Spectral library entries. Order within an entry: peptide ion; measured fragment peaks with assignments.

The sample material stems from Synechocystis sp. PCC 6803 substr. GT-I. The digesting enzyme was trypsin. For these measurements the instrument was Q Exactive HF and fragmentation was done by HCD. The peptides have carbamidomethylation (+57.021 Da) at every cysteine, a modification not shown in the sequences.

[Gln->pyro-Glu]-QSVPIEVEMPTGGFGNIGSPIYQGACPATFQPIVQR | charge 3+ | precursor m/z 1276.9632
303.178 <210> = y2
304.213 <77>
340.187 <662> = internal-PIE
395.192 <160> = b4
402.246 <172> = y3
439.254 <287> = internal-VPIE
480.282 <188> = a5
508.277 <377> = b5
526.167 <103>
568.298 <567> = internal-PIEVE
578.827 <101> = y10++
612.383 <777> = y5
637.319 <320> = b6
658.841 <93> = y11++
699.338 <150> = internal-PIEVEM
736.387 <283> = b7
740.440 <278> = y6
744.366 <151>
865.430 <232> = b8
871.399 <81>
887.511 <239> = y7
888.418 <105>
973.498 <93> = y17++
988.556 <229> = y8
1156.648 <999> = y10
1236.759 <118>
1242.763 <92>
1246.759 <143>
1247.522 <81>
1250.767 <107>
1251.014 <103>
1251.764 <191>
1255.520 <125>
1255.776 <104>
1256.777 <124>
1260.781 <120>
1260.990 <78>
1261.621 <78>
1264.528 <120>
1264.778 <105>
1265.139 <195>
1267.778 <141>
1268.030 <154>
1268.516 <199>
1268.767 <197>
1269.566 <180>
1269.972 <148>
1270.173 <93>
1271.128 <488>
1272.539 <347>
1273.267 <237>
1274.001 <140>
1274.186 <118>
1274.379 <93>
1316.675 <364> = y11
1387.710 <93> = y12
1417.207 <246> = y27++
1444.740 <399> = y13
1572.797 <205> = y14
1735.859 <230> = y15
1767.925 <166>
1945.996 <322> = y17
2027.031 <80>
2090.051 <195> = y19
Certainty: very strong, 99%

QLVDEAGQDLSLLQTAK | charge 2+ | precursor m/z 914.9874
129.102 <267> = y1-H2O
136.076 <483>
147.113 <273> = y1
175.119 <975>
186.087 <214>
197.129 <360>
199.180 <255>
207.113 <237>
214.155 <609> = a2
215.103 <204>
230.113 <250>
235.108 <278>
237.123 <723>
242.150 <526> = b2
245.077 <339>
260.197 <236>
265.119 <518>
275.172 <500>
296.197 <187>
304.162 <383>
318.144 <272>
319.197 <210> = y3
324.192 <192> = b3-NH3
336.155 <291>
341.218 <265> = b3
345.224 <181>
388.255 <567>
414.198 <420> = internal-GQDL
439.217 <296> = b4-NH3
447.257 <238> = y4
453.282 <622>
456.245 <191> = b4
501.340 <327>
522.304 <999>
527.283 <531>
533.286 <173>
556.226 <188>
560.342 <216> = y5
595.345 <178>
598.319 <208>
623.341 <214>
640.367 <381>
644.299 <414>
711.403 <230>
760.456 <306> = y7
882.458 <237>
898.423 <223>
905.985 <378> = parent-H2O++
931.462 <213>
988.564 <256> = y9
1045.507 <197>
1173.649 <711> = y11
1192.574 <224>
1240.618 <624>
1241.619 <660>
1244.688 <425> = y12
1311.658 <354>
1312.656 <462>
1350.645 <199>
1456.752 <177>
1465.667 <246>
1488.753 <453> = y14
1569.832 <193>
1587.822 <320> = y15
Certainty: very strong, 99%

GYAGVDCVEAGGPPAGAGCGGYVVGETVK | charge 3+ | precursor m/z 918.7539
193.098 <178> = a2
209.469 <170>
218.060 <84> = internal-GC
221.092 <150> = b2
226.119 <84> = internal-PAG
246.182 <63> = y2
266.150 <158> = internal-PPA
292.130 <113> = b3
297.156 <62> = internal-PAGA
323.172 <123> = internal-GPPA
343.161 <107> = internal-AGVD
347.229 <190> = y3
349.151 <117> = b4
369.177 <66>
380.193 <82>
420.225 <171> = a5
429.209 <138>
448.219 <187> = b5
451.231 <124> = internal-PPAGAG
476.272 <72> = y4
508.253 <138>
531.241 <122>
533.294 <640> = y5
563.247 <77> = b6
579.288 <68>
580.274 <68>
584.787 <68> = y11++
632.362 <534> = y6
723.279 <99> = b7
731.349 <66>
731.428 <414> = y7
761.373 <179> = y16++
794.349 <60> = a8
804.337 <64> = b8-H2O
809.899 <999> = y17++
822.345 <183> = b8
838.409 <126> = y18++
860.373 <63>
866.920 <80> = y19++
894.496 <185> = y8
899.466 <118>
902.436 <67> = y20++
902.937 <89> = y20++ isotope
951.389 <112> = b9
951.514 <280> = y9
987.435 <68>
996.444 <69>
1008.536 <728> = y10
1022.424 <110> = b10
1079.449 <72> = b11
1118.456 <137> = b12-H2O
1130.553 <116>
1136.468 <433> = b12
1168.567 <314> = y11
1194.548 <445> = y25-H2O++
1225.588 <720> = y12
1233.524 <63> = b13
1296.628 <223> = y13
1353.649 <604> = y14
1401.608 <81> = b15
1424.685 <167> = y15
1514.689 <111>
1521.737 <319> = y16
1529.668 <90> = b17
Certainty: very strong, 99%

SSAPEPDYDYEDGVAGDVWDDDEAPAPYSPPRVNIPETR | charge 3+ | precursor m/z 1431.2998
298.139 <114> = internal-APE
343.161 <124> = b4
376.151 <72> = internal-PDY
439.182 <160> = internal-PEPD
454.194 <114> = b5-H2O
472.203 <197> = b5
491.176 <245> = internal-PDYD
502.261 <252> = y4
541.310 <83> = y9++
581.327 <72> = y10-NH3++
589.835 <743> = y10++
633.352 <281> = y11++
717.271 <195> = internal-PEPDYD
763.409 <892> = y13++
783.280 <89> = internal-PDYDYE
799.427 <76>
847.453 <857> = y15++
882.973 <268> = y16++
898.307 <180>
947.493 <321> = y17++
1005.007 <292> = y18++
1054.399 <99>
1062.520 <279> = y19++
1110.523 <632>
1120.038 <179> = y20++
1124.404 <142>
1125.422 <144>
1213.074 <301> = y21++
1262.610 <330> = y22++
1268.562 <117>
1274.234 <313>
1274.569 <843>
1297.484 <78>
1320.118 <72> = y23++
1320.628 <134> = y23++ isotope
1343.603 <101>
1348.634 <318> = y24++
1349.938 <999>
1373.290 <122>
1384.152 <666> = y25++
1433.682 <70> = y26++
1434.183 <150> = y26++ isotope
1462.197 <696> = y27++
1519.714 <240> = y28++
1575.731 <79>
1584.235 <183> = y29++
1605.260 <77>
1665.761 <285> = y30++
1723.276 <249> = y31++
1750.939 <74>
1751.955 <120>
1761.871 <66>
1762.872 <95>
1804.831 <160>
1805.314 <448>
1862.328 <85> = y33++
1893.974 <80> = y17
1902.338 <101> = y34-NH3++
1910.861 <608> = y34++
1966.861 <79> = y35-NH3++
1975.871 <94>
2023.883 <88> = y36++
2024.395 <298> = y36++ isotope
2175.126 <101>
Certainty: very strong, 99%

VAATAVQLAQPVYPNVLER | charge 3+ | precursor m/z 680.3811
143.118 <107> = a2
169.134 <241> = internal-PV-CO
171.113 <163> = b2
173.092 <24> = internal-AT
175.119 <67> = y1
185.129 <33> = internal-LA
197.129 <238> = internal-PV
200.103 <77> = internal-AQ
226.118 <46> = internal-QP
228.134 <44> = internal-VQ
242.150 <79> = b3
296.197 <31>
297.156 <44> = internal-AQP
299.172 <41> = internal-AVQ
313.187 <71> = internal-QLA
315.166 <46> = internal-AATA
321.185 <80>
325.187 <47> = b4-H2O
341.218 <32> = internal-VQL
343.198 <49> = b4
360.192 <61> = internal-PVY
364.208 <120> = y6++
377.727 <97>
386.240 <33> = a5
396.224 <74> = b5-H2O
412.256 <48> = internal-AVQL
413.245 <62>
414.235 <149> = b5
417.246 <40> = y3
424.255 <24> = internal-PNVL
441.246 <45> = internal-QLAQ
445.740 <84> = y7++
483.294 <32>
495.293 <59> = b6-H2O
513.303 <108> = b6
516.314 <31> = y4
542.292 <38>
543.801 <115> = y9++
566.330 <31>
584.341 <63>
598.825 <83> = y10-H2O++
623.352 <44> = b7-H2O
630.357 <70> = y5
637.367 <52>
641.362 <183> = b7
655.377 <72>
708.403 <27>
726.410 <38>
727.410 <724> = y6
736.436 <60> = b8-H2O
754.446 <140> = b8
783.436 <27>
783.721 <25>
807.474 <30> = b9-H2O
825.483 <73> = b9
873.447 <25> = y7-NH3
890.473 <557> = y7
953.542 <83> = b10
989.542 <114> = y8
1086.595 <999> = y9
1197.628 <51> = y10-NH3
1214.655 <94> = y10
1285.689 <61> = y11
1398.773 <25> = y12
Certainty: very strong, 99%

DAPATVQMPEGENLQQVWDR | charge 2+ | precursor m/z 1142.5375
169.097 <44> = internal-AP
175.119 <77> = y1
201.123 <16> = internal-TV
228.134 <26> = internal-VQ
252.134 <134> = internal-PAT-H2O
270.145 <100> = internal-PAT
284.124 <55> = b3
290.146 <42> = y2
329.182 <38> = internal-TVQ
341.217 <20>
351.203 <52>
355.161 <41> = b4
369.213 <37> = internal-PATV
386.240 <18>
420.188 <13>
420.224 <36>
428.213 <14> = a5
438.198 <105> = b5-H2O
448.219 <24>
456.209 <69> = b5
466.229 <24>
476.225 <128> = y3
479.261 <28>
497.271 <135> = internal-PATVQ
509.272 <19>
519.255 <21>
537.267 <174> = b6-H2O
555.277 <42> = b6
575.291 <73> = y4
610.301 <30>
628.314 <63> = internal-PATVQM
665.326 <29> = b7-H2O
683.336 <64> = b7
703.351 <58> = y5
735.852 <54> = y12++
743.339 <18>
768.360 <13>
796.366 <50> = b8-H2O
801.375 <18> = y13++
814.376 <106> = b8
831.410 <52> = y6
856.397 <18> = y14-H2O++
944.495 <25> = y7
995.476 <14>
1003.420 <15>
1021.547 <93>
1040.493 <23> = y18-H2O++
1040.997 <40> = y18-NH3++
1049.504 <70> = y18++
1058.538 <73> = y8
1187.576 <24> = y9
1244.602 <83> = y10
1296.584 <45>
1373.646 <29> = y11
1452.688 <27> = y12-H2O
1453.676 <48>
1470.697 <999> = y12
1601.738 <269> = y13
1711.781 <27> = y14-H2O
1712.775 <107> = y14-NH3
1729.797 <240> = y14
1828.866 <83> = y15
1929.910 <35> = y16
2000.942 <15> = y17
Certainty: very strong, 99%